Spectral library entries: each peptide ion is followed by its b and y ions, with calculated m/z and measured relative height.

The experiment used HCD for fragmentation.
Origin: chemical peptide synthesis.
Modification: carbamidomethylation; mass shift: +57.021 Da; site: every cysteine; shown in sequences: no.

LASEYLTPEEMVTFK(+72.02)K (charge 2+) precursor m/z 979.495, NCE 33
147.1128 : 0.03 "y1" / 185.1284 : 0.22 "b2" / 272.1605 : 0.10 "b3" / 347.2289 : 0.30 "y2" / 401.2031 : 0.10 "b4"
494.2973 : 0.19 "y3" / 564.2664 : 0.08 "b5" / 590.7996 : 0.04 "y9²⁺" / 595.3450 : 0.42 "y4" / 641.3234 : 0.03 "y10²⁺"
677.3505 : 0.02 "b6" / 694.4134 : 0.14 "y5" / 778.3981 : 0.03 "b7" / 825.4539 : 0.11 "y6" / 954.4965 : 0.10 "y7"
1083.5391 : 0.04 "y8" / 1180.5918 : 1.00 "y9" / 1281.6395 : 0.40 "y10" / 1394.7236 : 0.18 "y11" / 1557.7869 : 0.07 "y12"

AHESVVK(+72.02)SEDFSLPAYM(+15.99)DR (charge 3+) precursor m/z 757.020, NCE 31
175.1190 : 0.18 "y1" / 209.1033 : 0.08 "b2" / 290.1459 : 0.03 "y2" / 312.1610 : 0.04 "b6²⁺" / 336.1445 : 0.01 "y5²⁺"
338.1459 : 0.08 "b3" / 384.6709 : 0.36 "y6²⁺" / 412.2191 : 0.05 "b7²⁺" / 425.1779 : 0.14 "b4" / 437.1813 : 0.03 "y3"
441.2129 : 0.11 "y7²⁺" / 524.2463 : 0.10 "b5" / 577.7698 : 0.04 "b10²⁺" / 600.2446 : 0.13 "y4" / 623.3148 : 0.26 "b6"
671.2817 : 0.09 "y5" / 694.8201 : 0.01 "b12²⁺" / 768.3345 : 1.00 "y6" / 799.8885 : 0.01 "b14²⁺" / 823.4308 : 0.23 "b7"
835.4070 : 0.02 "b15²⁺" / 881.4186 : 0.11 "y7" / 910.4629 : 0.06 "b8" / 968.4506 : 0.16 "y8" / 1039.5055 : 0.03 "b9"
1115.5190 : 0.03 "y9" / 1154.5323 : 0.10 "b10" / 1301.6008 : 0.03 "b11" / 1388.6328 : 0.05 "b12" / 1446.6206 : 0.02 "y12"

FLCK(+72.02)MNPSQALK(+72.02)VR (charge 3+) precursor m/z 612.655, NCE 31
175.1190 : 1.00 "y1" / 261.1598 : 0.43 "b2" / 274.1874 : 0.19 "y2" / 294.1974 : 0.11 "y4²⁺" / 311.1569 : 0.04 "b4²⁺"
376.6771 : 0.37 "b5²⁺" / 393.7452 : 0.03 "y6²⁺" / 433.6986 : 0.02 "b6²⁺" / 474.3035 : 0.19 "y3" / 485.7876 : 0.07 "y8²⁺"
587.3875 : 0.28 "y4" / 658.4246 : 0.38 "y5" / 786.4832 : 0.35 "y6" / 844.9448 : 0.01 "y13²⁺" / 873.5153 : 0.18 "y7"
970.5680 : 0.11 "y8" / 1084.6110 : 0.01 "y9"

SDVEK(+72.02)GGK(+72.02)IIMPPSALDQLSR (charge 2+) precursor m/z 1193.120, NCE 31
175.1190 : 0.08 "y1" / 262.1510 : 0.04 "y2" / 302.1347 : 0.02 "b3" / 375.2350 : 0.01 "y3" / 431.1772 : 0.06 "b4"
503.2936 : 0.07 "y4" / 618.3206 : 0.01 "y5" / 631.2933 : 0.07 "b5" / 688.3148 : 0.10 "b6" / 731.4046 : 0.01 "y6"
745.3363 : 0.04 "b7" / 889.4738 : 0.02 "y8" / 945.4524 : 0.09 "b8" / 986.5266 : 0.04 "y9" / 1058.5364 : 0.14 "b9"
1083.5793 : 1.00 "y10" / 1171.6205 : 0.13 "b10" / 1214.6198 : 0.25 "y11" / 1302.6610 : 0.01 "b11" / 1327.7039 : 0.17 "y12"
1440.7880 : 0.15 "y13" / 1640.9041 : 0.01 "y14" / 1697.9254 : 0.01 "y15" / 1754.9469 : 0.09 "y16" / 1955.0630 : 0.01 "y17"

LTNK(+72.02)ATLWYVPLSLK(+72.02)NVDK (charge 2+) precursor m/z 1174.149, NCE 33
147.1128 : 0.25 "y1" / 475.2511 : 0.20 "y4" / 529.2980 : 0.10 "b4" / 600.3351 : 0.12 "b5" / 675.3672 : 0.35 "y5"
788.4512 : 0.12 "y6" / 875.4833 : 0.24 "y7" / 1085.6201 : 1.00 "y9" / 1184.6885 : 0.25 "y10" / 1347.7518 : 0.32 "y11"
1533.8312 : 0.15 "y12"

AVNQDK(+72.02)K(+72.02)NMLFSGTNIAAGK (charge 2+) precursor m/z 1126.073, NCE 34
147.1128 : 0.13 "y1" / 171.1128 : 0.12 "b2" / 204.1343 : 0.31 "y2" / 275.1714 : 0.37 "y3" / 285.1557 : 0.10 "b3"
346.2085 : 0.66 "y4" / 413.2143 : 0.04 "b4" / 459.2926 : 0.16 "y5" / 528.2413 : 0.10 "b5" / 573.3355 : 0.13 "y6"
674.3832 : 1.00 "y7" / 728.3574 : 0.11 "b6" / 731.4046 : 0.20 "y8" / 818.4366 : 0.44 "y9" / 928.4734 : 0.07 "b7"
965.5051 : 0.38 "y10" / 1042.5164 : 0.04 "b8" / 1078.5891 : 0.25 "y11" / 1173.5569 : 0.07 "b9" / 1209.6296 : 0.17 "y12"
1323.6726 : 0.30 "y13" / 1523.7887 : 0.11 "y14"

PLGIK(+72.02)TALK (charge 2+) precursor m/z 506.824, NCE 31
147.1128 : 0.53 "y1" / 211.1441 : 0.34 "b2" / 260.1969 : 0.07 "y2" / 268.1656 : 0.14 "b3" / 291.1865 : 0.01 "b5²⁺"
331.2340 : 0.05 "y3" / 341.7103 : 0.01 "b6²⁺" / 373.2445 : 0.01 "y6²⁺" / 381.2496 : 0.05 "b4" / 432.2816 : 0.10 "y4"
458.2973 : 0.05 "y8²⁺" / 581.3657 : 0.03 "b5" / 632.3978 : 0.17 "y5" / 682.4134 : 0.01 "b6" / 745.4818 : 0.06 "y6"
753.4505 : 0.06 "b7" / 802.5033 : 1.00 "y7" / 915.5873 : 0.36 "y8"

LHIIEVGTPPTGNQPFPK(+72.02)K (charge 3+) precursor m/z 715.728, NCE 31
147.1128 : 0.41 "y1" / 251.1503 : 0.16 "b2" / 347.2289 : 0.07 "y2" / 364.2343 : 0.41 "b3" / 432.2529 : 0.03 "b8²⁺"
444.2816 : 0.77 "y3" / 477.3184 : 0.15 "b4" / 494.2665 : 0.13 "y8²⁺" / 529.3057 : 0.07 "b10²⁺" / 591.3501 : 0.05 "y4"
593.3168 : 0.04 "y10²⁺" / 606.3610 : 0.46 "b5" / 641.8431 : 1.00 "y11²⁺" / 665.3617 : 0.03 "b13²⁺" / 688.4028 : 0.63 "y5"
705.4294 : 0.32 "b6" / 729.3910 : 0.08 "b14²⁺" / 770.4119 : 0.17 "y14²⁺" / 863.4985 : 0.53 "b8" / 891.4753 : 0.01 "y16²⁺"
930.5043 : 0.09 "y7" / 987.5258 : 0.24 "y8" / 1185.6262 : 0.35 "y10" / 1282.6790 : 0.40 "y11" / 1383.7267 : 0.05 "y12"
1457.7747 : 0.02 "b14"

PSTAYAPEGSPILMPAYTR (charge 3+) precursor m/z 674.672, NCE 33
175.1190 : 0.39 "y1" / 185.0921 : 0.08 "b2" / 276.1666 : 0.05 "y2" / 286.1397 : 0.07 "b3" / 304.1635 : 0.30 "y5²⁺"
357.1768 : 0.05 "b4" / 439.2299 : 0.07 "y3" / 510.2671 : 0.10 "y4" / 520.2402 : 0.07 "b5" / 531.2943 : 0.05 "y9²⁺"
591.2773 : 0.24 "b6" / 607.3198 : 1.00 "y5" / 738.3604 : 0.46 "y6" / 851.4444 : 0.58 "y7" / 874.3941 : 0.05 "b9"
961.4261 : 0.13 "b10" / 964.5284 : 0.12 "y8" / 1061.5812 : 0.28 "y9" / 1171.5630 : 0.11 "b12"